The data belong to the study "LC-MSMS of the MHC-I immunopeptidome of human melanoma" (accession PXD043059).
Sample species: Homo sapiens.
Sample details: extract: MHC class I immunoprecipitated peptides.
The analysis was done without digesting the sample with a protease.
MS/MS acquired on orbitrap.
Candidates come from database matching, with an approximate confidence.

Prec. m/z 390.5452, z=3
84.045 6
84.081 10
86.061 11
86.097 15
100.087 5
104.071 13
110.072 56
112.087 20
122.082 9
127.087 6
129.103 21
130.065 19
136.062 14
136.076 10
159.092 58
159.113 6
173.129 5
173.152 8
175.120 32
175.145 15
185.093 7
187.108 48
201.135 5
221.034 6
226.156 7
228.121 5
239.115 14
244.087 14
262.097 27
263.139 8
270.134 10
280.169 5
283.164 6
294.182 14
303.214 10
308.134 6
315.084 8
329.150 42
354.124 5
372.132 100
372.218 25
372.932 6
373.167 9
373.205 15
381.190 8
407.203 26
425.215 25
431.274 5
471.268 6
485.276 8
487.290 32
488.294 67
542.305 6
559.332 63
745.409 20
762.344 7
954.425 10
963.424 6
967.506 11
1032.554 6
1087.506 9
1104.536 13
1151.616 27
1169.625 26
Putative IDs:
- HTSVWAGQKR	near certain, 99%
Formula: C51H80N18O14 | Mass error: +3.1 ppm | Backbone bonds with an ion: 8 of 9 | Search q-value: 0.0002 | Order taken from the database: S3-V4
Ions assigned:
84.045: immonium Q-NH3
84.081: immonium K-NH3
110.072: immonium H
112.087: immonium R-NH3
159.092: immonium W
175.120: y1
239.115: b2
280.169: y5^2
303.214: y2
308.134: b3-H2O
373.205: y6^2
407.203: b4-H2O
425.215: b4
431.274: y3
471.268: y4-NH3
488.294: y4
542.305: y5-NH3
559.332: y5
745.409: y6
1032.554: y9
1169.625: precursor